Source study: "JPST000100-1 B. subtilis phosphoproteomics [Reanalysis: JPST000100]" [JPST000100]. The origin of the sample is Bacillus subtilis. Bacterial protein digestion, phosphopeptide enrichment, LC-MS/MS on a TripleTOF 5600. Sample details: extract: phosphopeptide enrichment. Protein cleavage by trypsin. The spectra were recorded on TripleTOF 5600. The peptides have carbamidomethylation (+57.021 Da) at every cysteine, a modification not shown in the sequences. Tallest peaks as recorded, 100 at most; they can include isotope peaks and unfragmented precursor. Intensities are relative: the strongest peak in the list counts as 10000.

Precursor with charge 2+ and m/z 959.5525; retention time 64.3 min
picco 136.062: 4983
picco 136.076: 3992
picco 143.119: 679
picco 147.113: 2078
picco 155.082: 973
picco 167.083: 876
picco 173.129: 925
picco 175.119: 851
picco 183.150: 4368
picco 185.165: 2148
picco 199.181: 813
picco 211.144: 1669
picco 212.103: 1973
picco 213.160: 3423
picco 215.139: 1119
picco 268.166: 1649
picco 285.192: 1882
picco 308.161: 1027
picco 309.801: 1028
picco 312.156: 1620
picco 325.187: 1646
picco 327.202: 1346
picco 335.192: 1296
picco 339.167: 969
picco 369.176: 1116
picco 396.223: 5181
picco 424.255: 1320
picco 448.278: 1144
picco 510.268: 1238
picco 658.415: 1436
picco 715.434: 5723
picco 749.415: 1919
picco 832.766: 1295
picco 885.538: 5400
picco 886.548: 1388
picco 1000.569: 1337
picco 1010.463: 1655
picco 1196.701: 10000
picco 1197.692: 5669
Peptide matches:
* IVNPLGQPVDGLGPILTSK (99%)
Modified residues: none
Calculated mass: 1917.0935 Da
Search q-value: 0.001
Taxon: Bacillus subtilis
Measured neutral mass: 1917.090 Da
Order not shown by the fragments: I1-V2, L5-Q7, P8-V9, G11-L12, P14-I15, T17-S18
Explained peaks: 1196.701 (y12), 715.434 (y7), 885.538 (y9), 396.223 (internal PLGQ), 183.150 (internal PL-CO), 213.160 (b2), 185.165 (a2), 147.113 (y1), 212.103 (internal NP), 211.144 (internal PL), 268.166 (internal PLG), 325.187 (internal NPL), 312.156 (internal PVD), 658.415 (y6), 886.548 (y9 isotope), 327.202 (b3), 1000.569 (y10), 424.255 (b4), 335.192 (y3), 448.278 (y4), 215.139 (internal LT), 369.176 (internal PVDG), 155.082 (internal GP)